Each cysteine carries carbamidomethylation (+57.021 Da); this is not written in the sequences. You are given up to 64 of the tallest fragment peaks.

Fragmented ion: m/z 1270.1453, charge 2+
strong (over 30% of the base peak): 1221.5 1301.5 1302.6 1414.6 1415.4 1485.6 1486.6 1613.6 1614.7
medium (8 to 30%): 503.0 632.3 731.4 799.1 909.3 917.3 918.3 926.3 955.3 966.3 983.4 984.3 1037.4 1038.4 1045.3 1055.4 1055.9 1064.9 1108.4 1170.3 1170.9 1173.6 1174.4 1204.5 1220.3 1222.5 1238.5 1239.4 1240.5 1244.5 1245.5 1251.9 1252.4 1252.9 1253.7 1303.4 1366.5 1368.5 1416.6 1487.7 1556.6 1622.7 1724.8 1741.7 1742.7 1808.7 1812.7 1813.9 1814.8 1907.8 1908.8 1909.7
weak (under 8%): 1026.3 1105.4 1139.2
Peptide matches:
- AQLVSNNAQGAALGAQQWVEAIGDK | near certain
PTMs: none
Formula: C109H175N33O37
Precursor mass error: -2.6 ppm
Intensity explained: 73%
Observed mass: 2538.276 Da
Residues whose order the peaks leave open: A1-V4, S5-N7, E20-K25
Fragment ions: y6 632.3; y7 731.4; y8 917.3; y9 1045.3; y10 1173.6; y11 1244.5; y12 1301.5; y13 1414.6; y14 1485.6; y15 1556.6; y16 1613.6; y17 1741.7; y18 1812.7; y21 2+ 1064.9; b9 926.3; b10 983.4; b13 1238.5; b15 1366.5; b17 1622.7; b18 1808.7; b19 1907.8; b9-NH3 909.3; b10-NH3 966.3; b11-NH3 1037.4; b12-NH3 1108.4; b13-NH3 1221.5; a11 1026.3; y8 M+1 918.3; b11-NH3 M+1 1038.4; y10 M+1 1174.4; b13-NH3 M+1 1222.5; y11 M+1 1245.5; y12 M+1 1302.6; y14 M+1 1486.6; y16 M+1 1614.7; y17 M+1 1742.7; y18 M+1 1813.9; b19 M+1 1908.8

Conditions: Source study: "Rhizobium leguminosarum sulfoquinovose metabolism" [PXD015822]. Species sampled: Rhizobium cf. leguminosarum. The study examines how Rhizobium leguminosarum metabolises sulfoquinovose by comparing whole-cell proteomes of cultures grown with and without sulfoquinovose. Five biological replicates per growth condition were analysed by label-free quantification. Recorded for this sample: material: whole cell lysate; treatment: sulfoquinovose. The protease used was trypsin. Which instrument and fragmentation? LTQ Orbitrap Elite and CID. MS2 resolution: low (0.5 m/z tolerance).